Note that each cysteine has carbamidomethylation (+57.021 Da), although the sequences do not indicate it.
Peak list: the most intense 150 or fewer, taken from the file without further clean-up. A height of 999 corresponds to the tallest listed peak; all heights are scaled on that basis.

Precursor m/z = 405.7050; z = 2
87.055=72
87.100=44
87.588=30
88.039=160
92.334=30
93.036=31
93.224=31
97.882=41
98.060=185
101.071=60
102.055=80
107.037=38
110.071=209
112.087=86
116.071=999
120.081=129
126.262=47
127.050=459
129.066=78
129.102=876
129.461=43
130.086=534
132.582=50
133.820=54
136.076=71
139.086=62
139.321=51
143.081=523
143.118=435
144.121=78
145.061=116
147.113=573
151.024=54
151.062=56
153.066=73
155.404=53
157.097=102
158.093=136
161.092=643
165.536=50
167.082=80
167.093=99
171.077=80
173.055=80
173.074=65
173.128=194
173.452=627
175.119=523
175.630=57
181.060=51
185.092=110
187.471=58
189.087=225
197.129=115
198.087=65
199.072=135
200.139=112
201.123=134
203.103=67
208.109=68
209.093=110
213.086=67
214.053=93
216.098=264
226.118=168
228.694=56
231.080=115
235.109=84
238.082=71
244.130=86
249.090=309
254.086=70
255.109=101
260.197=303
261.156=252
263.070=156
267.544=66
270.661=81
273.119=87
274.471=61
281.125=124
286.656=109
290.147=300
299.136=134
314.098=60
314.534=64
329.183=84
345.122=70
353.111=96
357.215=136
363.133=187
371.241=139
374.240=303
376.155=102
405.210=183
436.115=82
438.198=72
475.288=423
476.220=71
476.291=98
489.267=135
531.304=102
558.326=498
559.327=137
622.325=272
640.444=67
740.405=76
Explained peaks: 147.113 [y(1) +K] | 260.197 [y(2) +L] | 374.240 [y(3) +N] | 475.288 [y(4) +T] | 622.325 [y(5) +M(ox)] | 189.087 [b(2) +ST] | 129.102 [y(1)-H2O] | 130.086 [y(1)-NH3] | 357.215 [y(3)-NH3] | 558.326 [y(5)-CH4SO] | 171.077 [b(2)-H2O] | 161.092 [a(2)] | 329.183 [internal-TNL] | 345.122 [internal-M(ox)TN-H2O] | 363.133 [internal-M(ox)TN] | 476.220 [internal-M(ox)TNL] | 87.055 [N immonium] | 476.291 [y(4) isotope] | 559.327 [y(5)-CH4SO isotope]
Call: STM(ox)TNLK
Match confidence: 99%
Modifications: oxidation on M3
Chemical formula: C32H59N9O13S
Calculated mass: 809.3953 Da
Matched intensity: 33%
Bonds covered: 5 of 6
Source protein: HicB family protein (HMPREF0397_0611, D5RBM6)
Position in protein: 92-98
Order not shown by the fragments: S1-T2

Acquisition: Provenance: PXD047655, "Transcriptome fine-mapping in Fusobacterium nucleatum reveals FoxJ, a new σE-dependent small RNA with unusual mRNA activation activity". The biological source of the sample is Fusobacterium nucleatum subsp. nucleatum ATCC 23726. Recorded for this sample: strain: ATCC 23726; material: cells; genome: NZ_CP028109.1. The proteins had been digested by trypsin. Spectra were acquired by HCD fragmentation; the instrument was Orbitrap Fusion.